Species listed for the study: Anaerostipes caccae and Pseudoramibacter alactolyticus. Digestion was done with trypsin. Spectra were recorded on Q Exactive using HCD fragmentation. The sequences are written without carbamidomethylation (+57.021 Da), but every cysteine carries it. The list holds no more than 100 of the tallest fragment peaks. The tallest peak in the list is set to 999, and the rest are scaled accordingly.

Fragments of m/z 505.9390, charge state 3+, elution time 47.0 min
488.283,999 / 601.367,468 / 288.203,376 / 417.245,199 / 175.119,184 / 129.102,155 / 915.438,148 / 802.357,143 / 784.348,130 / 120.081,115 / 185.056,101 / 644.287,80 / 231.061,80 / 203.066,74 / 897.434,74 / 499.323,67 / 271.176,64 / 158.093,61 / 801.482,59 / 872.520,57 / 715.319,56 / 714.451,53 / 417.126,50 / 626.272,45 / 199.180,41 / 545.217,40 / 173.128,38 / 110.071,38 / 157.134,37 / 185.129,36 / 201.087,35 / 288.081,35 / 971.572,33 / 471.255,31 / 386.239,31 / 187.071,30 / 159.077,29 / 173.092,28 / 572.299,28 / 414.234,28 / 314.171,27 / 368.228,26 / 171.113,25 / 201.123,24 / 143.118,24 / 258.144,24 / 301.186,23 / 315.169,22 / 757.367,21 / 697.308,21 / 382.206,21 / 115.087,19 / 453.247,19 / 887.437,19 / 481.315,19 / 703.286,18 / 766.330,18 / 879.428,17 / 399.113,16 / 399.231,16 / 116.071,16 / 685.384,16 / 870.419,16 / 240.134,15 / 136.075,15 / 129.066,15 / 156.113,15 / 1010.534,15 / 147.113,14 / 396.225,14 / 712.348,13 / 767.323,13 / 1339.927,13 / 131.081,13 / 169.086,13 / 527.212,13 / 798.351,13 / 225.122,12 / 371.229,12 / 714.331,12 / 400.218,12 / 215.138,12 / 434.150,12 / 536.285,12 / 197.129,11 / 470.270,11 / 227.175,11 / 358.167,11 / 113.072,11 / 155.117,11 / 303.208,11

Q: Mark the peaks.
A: AS-CO internal = 131.081; VA-CO internal = 143.118; IA-CO internal = 157.134; y1-NH3 = 158.093; AS internal = 159.077; VA internal = 171.113; AE-CO internal = 173.092; SL-CO internal = 173.128; y1 = 175.119; IA internal = 185.129; GE internal = 187.071; LI-CO internal = 199.180; AE internal = 201.087; SL internal = 201.123; a2 = 203.066; LI internal = 227.175; b2 = 231.061; EK-H2O internal = 240.134; EK internal = 258.144; y2-NH3 = 271.176; b3 = 288.081; y2 = 288.203; y5++ = 301.186; IAE internal = 314.171; GEK internal = 315.169; b7++ = 358.167; VASL internal = 371.229; KVAS internal = 386.239; b4-H2O = 399.113; y3-H2O = 399.231; y3-NH3 = 400.218; GEKV internal = 414.234; b4 = 417.126; y3 = 417.245; y4-H2O = 470.270; y4-NH3 = 471.255; y4 = 488.283; b5-H2O = 527.212; b5 = 545.217; y5 = 601.367; b6-H2O = 626.272; b6 = 644.287; b7-H2O = 697.308; y6 = 714.451; b7 = 715.319; b8-H2O = 784.348; y7 = 801.482; b8 = 802.357; y8 = 872.520; b9-H2O = 897.434; b9 = 915.438

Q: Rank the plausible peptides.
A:
1. DDGEKVASLIAELR, probability 0.99

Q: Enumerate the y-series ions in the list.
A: y1, y2, y3, y4, y5, y6, y7 and y8.